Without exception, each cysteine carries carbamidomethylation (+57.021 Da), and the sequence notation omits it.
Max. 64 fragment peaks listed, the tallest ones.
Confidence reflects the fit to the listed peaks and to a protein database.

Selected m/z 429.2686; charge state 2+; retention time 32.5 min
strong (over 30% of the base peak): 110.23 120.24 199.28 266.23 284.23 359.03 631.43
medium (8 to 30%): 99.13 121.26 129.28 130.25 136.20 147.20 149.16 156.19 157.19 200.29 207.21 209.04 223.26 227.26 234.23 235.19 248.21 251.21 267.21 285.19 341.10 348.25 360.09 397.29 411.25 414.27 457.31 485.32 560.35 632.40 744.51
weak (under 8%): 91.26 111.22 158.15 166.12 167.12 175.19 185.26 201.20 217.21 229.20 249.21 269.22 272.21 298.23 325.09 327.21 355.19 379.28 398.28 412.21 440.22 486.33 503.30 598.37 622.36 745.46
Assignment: LLAYIHK
Assignment confidence: high, 99%
Elemental formula: C42H68N10O9; Theoretical neutral mass: 856.5171 Da; Error: +6.5 ppm; Explained intensity: 49%; Bond coverage: 6 of 6; Protein: Inosine-5'-monophosphate dehydrogenase (P50098); Precursor neutral mass: 856.523 Da
Peak identities:
199.28,a2
284.23,y2
110.23,H immonium
266.23,y2-H2O
631.43,y5
227.26,b2
397.29,y3
136.20,Y immonium
147.20,y1
632.40,y5 isotope
560.35,y4
744.51,y6
398.28,y3 isotope
298.23,b3
745.46,y6 isotope
379.28,y3-H2O

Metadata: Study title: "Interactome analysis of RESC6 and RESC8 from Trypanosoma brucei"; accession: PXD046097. The analysed material came from Trypanosoma brucei. The protein sample was treated with trypsin for digestion. These are HCD spectra acquired on Orbitrap Fusion Lumos. Expect fragment mass errors of up to 0.5 m/z.